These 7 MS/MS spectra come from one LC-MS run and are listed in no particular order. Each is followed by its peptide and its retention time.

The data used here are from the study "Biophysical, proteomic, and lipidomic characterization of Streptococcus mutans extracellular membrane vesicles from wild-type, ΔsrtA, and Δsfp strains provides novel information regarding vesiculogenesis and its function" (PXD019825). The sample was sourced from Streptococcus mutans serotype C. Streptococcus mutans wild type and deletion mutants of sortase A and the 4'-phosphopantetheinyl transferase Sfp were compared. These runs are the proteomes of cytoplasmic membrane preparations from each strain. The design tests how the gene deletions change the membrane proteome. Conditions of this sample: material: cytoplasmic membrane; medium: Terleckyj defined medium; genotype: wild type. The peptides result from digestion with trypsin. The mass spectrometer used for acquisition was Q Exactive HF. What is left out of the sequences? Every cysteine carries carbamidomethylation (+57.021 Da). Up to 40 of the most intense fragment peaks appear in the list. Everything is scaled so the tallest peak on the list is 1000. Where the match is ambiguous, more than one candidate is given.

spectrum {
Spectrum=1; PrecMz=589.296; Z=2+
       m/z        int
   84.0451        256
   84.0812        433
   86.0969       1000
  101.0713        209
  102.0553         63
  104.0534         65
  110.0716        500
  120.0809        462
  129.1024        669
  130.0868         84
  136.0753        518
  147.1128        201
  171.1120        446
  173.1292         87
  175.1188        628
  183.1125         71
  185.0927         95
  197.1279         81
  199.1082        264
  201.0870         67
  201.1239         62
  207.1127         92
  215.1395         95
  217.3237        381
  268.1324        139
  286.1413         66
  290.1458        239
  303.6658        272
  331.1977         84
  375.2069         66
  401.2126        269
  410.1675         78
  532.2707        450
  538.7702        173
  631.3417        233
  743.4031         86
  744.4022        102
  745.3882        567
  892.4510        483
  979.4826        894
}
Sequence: TPSFNVIEDR
Estimated probability: 99%
Interpreted peaks:
Imm-E-18	84.0451
Imm-L/I	86.0969
Imm-E	102.0553
Imm-F	120.0809
a2	171.1120
y1	175.1188
int(PS)	185.0927
b2	199.1082
b3-18	268.1324
b3	286.1413
y2	290.1458
y4	532.2707
y9^2	538.7702
y5	631.3417
y6	745.3882
y7	892.4510
y8	979.4826
RT: 54.4 min

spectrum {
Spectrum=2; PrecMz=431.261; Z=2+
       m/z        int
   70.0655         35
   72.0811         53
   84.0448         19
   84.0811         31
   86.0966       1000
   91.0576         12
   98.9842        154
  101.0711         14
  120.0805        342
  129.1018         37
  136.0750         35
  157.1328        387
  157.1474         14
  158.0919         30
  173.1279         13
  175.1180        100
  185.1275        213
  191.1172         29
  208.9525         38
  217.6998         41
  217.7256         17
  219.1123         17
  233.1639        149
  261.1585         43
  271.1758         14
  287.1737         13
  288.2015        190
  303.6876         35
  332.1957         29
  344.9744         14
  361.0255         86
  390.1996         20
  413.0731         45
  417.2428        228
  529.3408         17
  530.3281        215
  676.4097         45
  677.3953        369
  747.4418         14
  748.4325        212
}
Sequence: LAFIELR
Estimated probability: 99%
Interpreted peaks:
Imm-E-18	84.0448
Imm-L/I	86.0966
Imm-F	120.0805
a2	157.1328
y1-17	158.0919
y1	175.1180
b2	185.1275
int(AF-28)	191.1172
int(AF)	219.1123
int(FI-28)	233.1639
int(FI)	261.1585
y2-17	271.1758
y2	288.2015
b3	332.1957
int(FIE)	390.1996
y3	417.2428
y4	530.3281
y5	677.3953
y6	748.4325
RT: 70.0 min

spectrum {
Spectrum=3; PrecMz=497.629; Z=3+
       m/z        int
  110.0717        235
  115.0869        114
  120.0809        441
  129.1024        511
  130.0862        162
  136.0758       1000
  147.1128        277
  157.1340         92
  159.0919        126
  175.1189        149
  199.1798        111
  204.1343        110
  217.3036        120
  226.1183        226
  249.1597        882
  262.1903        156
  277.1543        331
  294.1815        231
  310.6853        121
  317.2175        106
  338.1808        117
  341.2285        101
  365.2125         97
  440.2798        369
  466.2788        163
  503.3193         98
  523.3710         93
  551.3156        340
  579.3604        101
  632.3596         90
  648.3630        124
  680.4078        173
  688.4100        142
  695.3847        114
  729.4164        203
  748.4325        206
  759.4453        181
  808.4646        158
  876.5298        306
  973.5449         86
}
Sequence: LYLPQKGNVAIFK
Estimated probability: 99%
Interpreted peaks:
Imm-F	120.0809
y1-18	129.1024
y1-17	130.0862
Imm-Y	136.0758
y1	147.1128
y3^2	204.1343
int(PQ)	226.1183
a2	249.1597
b2	277.1543
y2	294.1815
y10^2	551.3156
y7	748.4325
y8	876.5298
Likely also present: ALRPLPEKFHGLTDVETIYRK/5 at m/z 497.48, with b3 341.2285, y3 466.2788, y4 579.3604, y5 680.4078
RT: 60.6 min

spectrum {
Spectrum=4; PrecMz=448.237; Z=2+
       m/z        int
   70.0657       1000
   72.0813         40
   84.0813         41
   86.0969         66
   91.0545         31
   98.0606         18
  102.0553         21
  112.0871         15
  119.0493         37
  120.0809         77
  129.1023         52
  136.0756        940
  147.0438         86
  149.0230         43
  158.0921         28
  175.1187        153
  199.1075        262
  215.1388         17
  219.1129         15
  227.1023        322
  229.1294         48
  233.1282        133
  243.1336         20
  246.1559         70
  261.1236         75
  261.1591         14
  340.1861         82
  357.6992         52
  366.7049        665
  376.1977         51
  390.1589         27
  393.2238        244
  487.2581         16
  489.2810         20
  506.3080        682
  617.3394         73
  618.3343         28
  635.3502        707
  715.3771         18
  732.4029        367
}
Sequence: YPELFAR
Estimated probability: 99%
Interpreted peaks:
Imm-P	70.0657
Imm-L/I	86.0969
Imm-E	102.0553
Imm-R-17	112.0871
Imm-F	120.0809
Imm-Y	136.0756
y1-17	158.0921
y1	175.1187
int(PE-28)	199.1075
int(EL-28)	215.1388
int(FA)	219.1129
int(PE)	227.1023
y2-17	229.1294
a2	233.1282
int(EL)	243.1336
y2	246.1559
b2	261.1236
int(LF)	261.1591
int(PEL)	340.1861
y6-18^2	357.6992
y6^2	366.7049
y3-17	376.1977
y3	393.2238
int(PELF)	487.2581
y4-17	489.2810
y4	506.3080
y5-18	617.3394
y5	635.3502
y6-17	715.3771
y6	732.4029
RT: 54.1 min

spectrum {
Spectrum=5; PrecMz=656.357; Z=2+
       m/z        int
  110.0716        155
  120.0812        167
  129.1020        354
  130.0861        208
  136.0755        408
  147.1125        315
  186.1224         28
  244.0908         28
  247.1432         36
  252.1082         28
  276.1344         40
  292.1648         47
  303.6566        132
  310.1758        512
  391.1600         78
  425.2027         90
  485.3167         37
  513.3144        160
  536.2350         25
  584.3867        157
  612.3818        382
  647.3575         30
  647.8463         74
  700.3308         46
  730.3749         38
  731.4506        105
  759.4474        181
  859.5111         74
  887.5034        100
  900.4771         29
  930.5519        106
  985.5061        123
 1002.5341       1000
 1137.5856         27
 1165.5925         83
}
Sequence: RSIGVVFQDYK
Estimated probability: 99%
Interpreted peaks:
Imm-F	120.0812
y1-18	129.1020
y1-17	130.0861
Imm-Y	136.0755
y1	147.1125
int(QD)	244.0908
int(VF)	247.1432
int(FQ)	276.1344
y2-18	292.1648
y2	310.1758
int(FQD)	391.1600
y3	425.2027
a5	485.3167
b5	513.3144
y4-17	536.2350
a6	584.3867
b6	612.3818
parent-17^2	647.8463
y5	700.3308
a7	731.4506
b7	759.4474
a8	859.5111
b8	887.5034
b9-17	985.5061
b9	1002.5341
y10-18	1137.5856
b10	1165.5925
RT: 44.5 min

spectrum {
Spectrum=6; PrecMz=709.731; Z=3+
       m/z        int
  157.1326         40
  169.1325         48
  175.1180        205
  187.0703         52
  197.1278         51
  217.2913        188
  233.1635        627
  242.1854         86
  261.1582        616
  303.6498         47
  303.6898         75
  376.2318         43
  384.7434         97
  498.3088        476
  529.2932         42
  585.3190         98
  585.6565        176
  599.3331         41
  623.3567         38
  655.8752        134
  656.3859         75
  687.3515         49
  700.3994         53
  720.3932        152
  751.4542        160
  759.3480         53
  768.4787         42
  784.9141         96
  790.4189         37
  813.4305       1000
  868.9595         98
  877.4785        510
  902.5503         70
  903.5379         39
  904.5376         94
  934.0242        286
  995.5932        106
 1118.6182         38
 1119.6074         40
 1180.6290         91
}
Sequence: IFIKGEEISDLNPVQLRR
Estimated probability: 90%
Interpreted peaks:
int(PV-28)	169.1325
y1	175.1180
int(GE)	187.0703
int(PV)	197.1278
a2	233.1635
int(IK)	242.1854
b2	261.1582
y6-17^2	376.2318
y6^2	384.7434
y8^2	498.3088
y15^3	585.3190
y15^3+i	585.6565
y10^2	599.3331
y11^2	655.8752
y12^2	720.3932
y6-17	751.4542
y6	768.4787
y13^2	784.9141
y14^2	813.4305
y15-17^2	868.9595
y15^2	877.4785
y16^2	934.0242
y8	995.5932
y10-17	1180.6290
RT: 69.7 min

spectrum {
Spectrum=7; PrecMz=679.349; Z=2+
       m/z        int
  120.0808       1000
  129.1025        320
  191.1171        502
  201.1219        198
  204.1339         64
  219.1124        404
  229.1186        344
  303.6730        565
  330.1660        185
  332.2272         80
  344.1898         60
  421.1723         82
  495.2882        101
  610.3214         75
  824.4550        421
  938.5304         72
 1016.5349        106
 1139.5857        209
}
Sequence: FASDITLDYKGK
Estimated probability: 90%
Interpreted peaks:
Imm-F	120.0808
y1-18	129.1025
a2	191.1171
int(DI-28)	201.1219
y2	204.1339
b2	219.1124
int(DI)	229.1186
int(DIT)	330.1660
y3	332.2272
b4	421.1723
y4	495.2882
y5	610.3214
y7	824.4550
y10	1139.5857
RT: 46.1 min